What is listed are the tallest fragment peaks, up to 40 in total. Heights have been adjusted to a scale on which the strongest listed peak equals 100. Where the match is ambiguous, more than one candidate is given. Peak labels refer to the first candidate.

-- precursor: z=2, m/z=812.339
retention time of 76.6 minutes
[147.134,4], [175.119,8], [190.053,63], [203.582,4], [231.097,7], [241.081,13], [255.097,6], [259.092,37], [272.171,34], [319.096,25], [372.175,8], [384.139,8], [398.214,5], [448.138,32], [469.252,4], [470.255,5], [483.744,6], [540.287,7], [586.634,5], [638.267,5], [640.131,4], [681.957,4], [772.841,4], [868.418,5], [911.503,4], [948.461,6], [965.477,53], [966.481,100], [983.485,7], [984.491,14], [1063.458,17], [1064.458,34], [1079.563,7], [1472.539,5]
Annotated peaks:
175.119 y_1
272.171 y_2
638.267 y_6
1063.458 y_10
190.053 b_1
319.096 b_2
448.138 b_3
398.214 y_4-H3PO4
469.252 y_5-H3PO4
540.287 y_6-H3PO4
868.418 y_9-H3PO4
965.477 y_10-H3PO4
255.097 b_2-CH4SO
384.139 b_3-CH4SO
231.097 internal EE-CO
241.081 internal EE-H2O
259.092 internal EE
372.175 internal EEI
Possible sequences:
1) (+42.01)-M(+15.99)EEIPAQEAAGS(+79.97)PR, probability 99%
Explained intensity: 61%; Cleavages seen: 7 of 13; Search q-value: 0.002; From protein: Zinc finger protein 655 (ZNF655, Q8N720); Neutral mass: 1622.663 Da; Order not fixed by the main ion series: P5-E8, A9-S12

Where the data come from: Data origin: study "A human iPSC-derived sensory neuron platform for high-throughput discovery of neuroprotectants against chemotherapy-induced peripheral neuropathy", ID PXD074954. The sample was obtained from Homo sapiens. Conditions of this sample: run type: fraction series; extract: Fe-NTA phosphopeptide enrichment; fraction: 1. Digested with trypsin. Mass spectrometer Orbitrap Ascend, fragmentation HCD.